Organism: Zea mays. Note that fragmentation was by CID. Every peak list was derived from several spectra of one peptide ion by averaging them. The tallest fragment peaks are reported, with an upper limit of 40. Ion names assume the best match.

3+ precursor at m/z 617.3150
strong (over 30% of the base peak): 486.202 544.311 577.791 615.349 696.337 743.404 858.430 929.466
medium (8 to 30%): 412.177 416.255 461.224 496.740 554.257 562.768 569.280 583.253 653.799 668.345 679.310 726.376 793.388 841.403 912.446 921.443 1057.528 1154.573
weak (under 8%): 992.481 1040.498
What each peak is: y3 at 416.26 | y4 at 544.31 | y5 at 615.35 | y6 at 743.40 | y7 at 858.43 | y8 at 929.47 | y9 at 1057.53 | y10 at 1154.57 | y10(2+) at 577.79 | b4 at 486.20 | b5 at 583.25 | b6 at 696.34 | b7 at 793.39 | b8 at 921.44 | b8(2+) at 461.22 | b9 at 992.48 | b9(2+) at 496.74 | b10(2+) at 554.26 | b12(2+) at 653.80 | y6-17 at 726.38 | y7-17 at 841.40 | y8-17 at 912.45 | y9-17 at 1040.50 | y10-17(2+) at 569.28 | b6-17 at 679.31 | a6 at 668.35 | int. PQAD at 412.18
Match: YGHQPLPQADQAQLQR - 99%
Mods: none
Elemental formula: C80H124N26O25
Intensity explained: 99%